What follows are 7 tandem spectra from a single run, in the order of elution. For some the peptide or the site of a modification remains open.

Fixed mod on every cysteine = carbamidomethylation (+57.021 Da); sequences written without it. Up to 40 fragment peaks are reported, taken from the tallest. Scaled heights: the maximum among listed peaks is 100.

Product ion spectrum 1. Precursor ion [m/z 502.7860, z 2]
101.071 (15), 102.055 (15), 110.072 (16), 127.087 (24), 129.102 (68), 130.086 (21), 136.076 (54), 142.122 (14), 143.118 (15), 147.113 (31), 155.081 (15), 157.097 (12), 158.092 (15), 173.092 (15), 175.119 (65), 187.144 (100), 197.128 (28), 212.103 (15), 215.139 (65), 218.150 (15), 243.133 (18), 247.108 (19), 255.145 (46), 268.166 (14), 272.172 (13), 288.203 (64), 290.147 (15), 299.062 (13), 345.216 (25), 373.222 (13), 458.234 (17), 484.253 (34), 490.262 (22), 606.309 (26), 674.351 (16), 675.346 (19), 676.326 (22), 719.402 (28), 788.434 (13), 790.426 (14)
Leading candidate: ITAITTGEAK (99%)
Chemical formula: C43H77N11O16; Precursor error: +2.5 ppm; Neutral mass: 1003.557 Da
Peak annotations:
- 102.055: immonium E
- 129.102: y1-H2O
- 130.086: y1-NH3
- 147.113: y1
- 187.144: a2
- 197.128: b2-H2O
- 215.139: b2
- 218.150: y2
- 268.166: b3-H2O
- 606.309: y6
- 790.426: y8

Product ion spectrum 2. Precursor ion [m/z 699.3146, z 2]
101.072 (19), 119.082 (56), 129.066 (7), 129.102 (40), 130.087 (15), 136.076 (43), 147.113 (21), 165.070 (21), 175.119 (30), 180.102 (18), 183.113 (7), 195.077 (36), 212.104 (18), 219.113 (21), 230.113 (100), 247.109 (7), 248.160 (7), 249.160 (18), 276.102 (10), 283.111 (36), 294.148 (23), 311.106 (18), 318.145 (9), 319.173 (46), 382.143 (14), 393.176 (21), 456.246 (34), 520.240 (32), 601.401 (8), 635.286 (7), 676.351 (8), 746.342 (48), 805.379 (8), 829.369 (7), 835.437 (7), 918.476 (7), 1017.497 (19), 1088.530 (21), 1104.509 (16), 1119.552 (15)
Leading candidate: TQYLEENPEM(+15.99)K (99%)
Chemical formula: C59H92N14O23S; Precursor error: -2.4 ppm; Neutral mass: 1396.615 Da
Peak annotations:
- 101.072: immonium Q
- 129.102: y1-H2O
- 130.087: y1-NH3
- 136.076: immonium Y
- 147.113: y1
- 212.104: b2-H2O
- 230.113: b2
- 294.148: y2
- 393.176: b3
- 456.246: y4-CH4SO
- 520.240: y4
- 746.342: b6-H2O

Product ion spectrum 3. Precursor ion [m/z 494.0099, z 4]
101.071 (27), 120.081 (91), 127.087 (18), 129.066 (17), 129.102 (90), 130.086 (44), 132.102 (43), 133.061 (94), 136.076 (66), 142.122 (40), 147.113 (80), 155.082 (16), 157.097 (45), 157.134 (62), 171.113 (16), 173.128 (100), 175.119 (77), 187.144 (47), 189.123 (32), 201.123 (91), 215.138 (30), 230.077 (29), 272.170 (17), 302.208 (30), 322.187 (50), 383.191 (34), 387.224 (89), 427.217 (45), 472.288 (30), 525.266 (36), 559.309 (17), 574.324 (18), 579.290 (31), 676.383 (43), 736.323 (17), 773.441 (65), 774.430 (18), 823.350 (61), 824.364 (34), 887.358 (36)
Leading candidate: SLGGDAIAIQADSSKPDSIK (60%)
Neutral mass: 1972.010 Da
Peak annotations:
- 101.071: immonium Q
- 129.102: y1-H2O
- 130.086: y1-NH3
- 147.113: y1
- 173.128: a2
- 201.123: b2
- 230.077: int. GGD
- 559.309: y5
- 579.290: y11-H2O++
- 774.430: y7

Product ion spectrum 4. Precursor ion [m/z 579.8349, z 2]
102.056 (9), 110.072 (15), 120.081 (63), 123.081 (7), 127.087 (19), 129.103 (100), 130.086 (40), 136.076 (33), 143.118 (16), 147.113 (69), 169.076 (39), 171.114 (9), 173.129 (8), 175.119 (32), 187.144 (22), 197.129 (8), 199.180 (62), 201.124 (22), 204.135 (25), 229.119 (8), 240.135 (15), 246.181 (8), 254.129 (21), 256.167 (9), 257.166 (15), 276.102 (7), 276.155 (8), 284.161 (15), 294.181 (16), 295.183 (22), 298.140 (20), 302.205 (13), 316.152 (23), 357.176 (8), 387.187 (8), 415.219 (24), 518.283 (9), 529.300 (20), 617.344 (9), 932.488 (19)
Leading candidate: ILDSIVIEEK (99%)
Chemical formula: C52H91N11O18; Precursor error: +0.8 ppm; Neutral mass: 1157.655 Da
Peak annotations:
- 102.056: immonium E
- 129.103: y1-H2O
- 130.086: y1-NH3
- 147.113: y1
- 199.180: a2
- 276.155: y2
- 298.140: int. LDS-H2O
- 316.152: int. LDS
- 387.187: y3-H2O
- 415.219: int. DSIV
- 518.283: y4
- 617.344: y5
- 932.488: y8

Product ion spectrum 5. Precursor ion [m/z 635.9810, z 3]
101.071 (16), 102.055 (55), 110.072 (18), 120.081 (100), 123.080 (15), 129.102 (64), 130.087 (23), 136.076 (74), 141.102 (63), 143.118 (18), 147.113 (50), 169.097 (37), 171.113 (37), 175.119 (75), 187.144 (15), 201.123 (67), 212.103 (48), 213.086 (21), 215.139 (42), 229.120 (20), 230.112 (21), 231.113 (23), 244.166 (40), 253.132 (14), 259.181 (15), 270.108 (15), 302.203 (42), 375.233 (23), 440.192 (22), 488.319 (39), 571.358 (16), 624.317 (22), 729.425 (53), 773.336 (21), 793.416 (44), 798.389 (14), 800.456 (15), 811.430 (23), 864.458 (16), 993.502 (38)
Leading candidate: APPNMIMGTEAGTM(+15.99)LTVR (90%)
Chemical formula: C79H136N22O26S3; Precursor error: +2.8 ppm; Neutral mass: 1904.921 Da
Peak annotations:
- 102.055: immonium E
- 141.102: a2
- 169.097: b2
- 175.119: y1
- 212.103: int. AGT-H2O
- 230.112: int. AGT
- 375.233: y3
- 488.319: y4
- 571.358: y5-CH4SO
- 624.317: b6
- 729.425: y7-CH4SO
- 793.416: y7
- 864.458: y8
- 993.502: y9

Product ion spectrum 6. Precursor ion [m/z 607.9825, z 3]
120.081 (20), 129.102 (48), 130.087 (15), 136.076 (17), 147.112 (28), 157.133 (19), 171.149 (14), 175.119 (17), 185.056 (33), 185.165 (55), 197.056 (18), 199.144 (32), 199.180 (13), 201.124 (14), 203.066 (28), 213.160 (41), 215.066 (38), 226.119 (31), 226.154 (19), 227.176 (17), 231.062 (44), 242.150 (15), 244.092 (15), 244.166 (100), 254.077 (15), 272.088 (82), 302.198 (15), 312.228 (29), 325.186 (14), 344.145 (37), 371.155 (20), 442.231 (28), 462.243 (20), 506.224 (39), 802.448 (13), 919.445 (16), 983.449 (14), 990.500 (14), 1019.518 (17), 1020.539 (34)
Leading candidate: DDLVVILAGYKEPM(+15.99)DK (90%)
Chemical formula: C81H132N18O27S; Precursor error: +1.5 ppm; Neutral mass: 1820.926 Da
Peak annotations:
- 129.102: y1-H2O
- 130.087: y1-NH3
- 136.076: immonium Y
- 147.112: y1
- 203.066: a2
- 231.062: b2
- 242.150: int. LAG
- 312.228: int. LVV
- 344.145: b3
- 442.231: y4-CH4SO
- 506.224: y4
- 919.445: y8-CH4SO
- 983.449: y8

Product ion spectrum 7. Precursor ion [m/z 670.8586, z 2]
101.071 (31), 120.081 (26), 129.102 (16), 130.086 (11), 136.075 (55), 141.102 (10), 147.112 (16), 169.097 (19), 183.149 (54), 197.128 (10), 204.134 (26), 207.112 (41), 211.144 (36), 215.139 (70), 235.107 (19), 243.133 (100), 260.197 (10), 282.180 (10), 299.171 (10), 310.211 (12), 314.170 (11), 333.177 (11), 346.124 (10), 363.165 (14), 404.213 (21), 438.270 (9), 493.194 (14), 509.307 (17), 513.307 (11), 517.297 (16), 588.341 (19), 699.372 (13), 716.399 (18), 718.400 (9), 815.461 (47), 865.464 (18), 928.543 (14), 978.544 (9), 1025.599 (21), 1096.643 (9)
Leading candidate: AYQIFSEEILK (99%)
Chemical formula: C63H97N13O19; Precursor error: +0.2 ppm; Neutral mass: 1339.703 Da
Peak annotations:
- 101.071: immonium Q
- 120.081: immonium F
- 129.102: y1-H2O
- 130.086: y1-NH3
- 136.075: immonium Y
- 147.112: y1
- 207.112: a2
- 235.107: b2
- 260.197: y2
- 346.124: int. SEE
- 363.165: b3
- 493.194: int. FSEE
- 718.400: y6
- 865.464: y7
- 978.544: y8
Another precursor seems to contribute: LEAPIVQALAEGK, charge 2, m/z 669.88; its peaks: y2 204.134, b2 243.133, b3 314.170, y3 333.177, y4 404.213, y5 517.297, y8 815.461, y9 928.543, y10 1025.599

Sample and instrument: Sample from Phaeodactylum tricornutum. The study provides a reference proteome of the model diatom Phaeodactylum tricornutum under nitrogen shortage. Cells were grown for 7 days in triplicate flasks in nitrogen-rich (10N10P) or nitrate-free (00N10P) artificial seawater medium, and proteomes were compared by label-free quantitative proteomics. 20 µg protein stacked in NuPAGE gel, in-gel trypsin digestion, tip-based strong cation exchange into 4 fractions, C18 desalting; nanoLC (Reprosil C18, 140 min gradient) on Q Exactive HF, data-dependent MS/MS. Sample conditions: strain: Pt1 CCMP2561; material: cells; time: 7 days. The digesting enzyme was trypsin. Fragmentation was carried out by HCD, with Q Exactive HF as the instrument.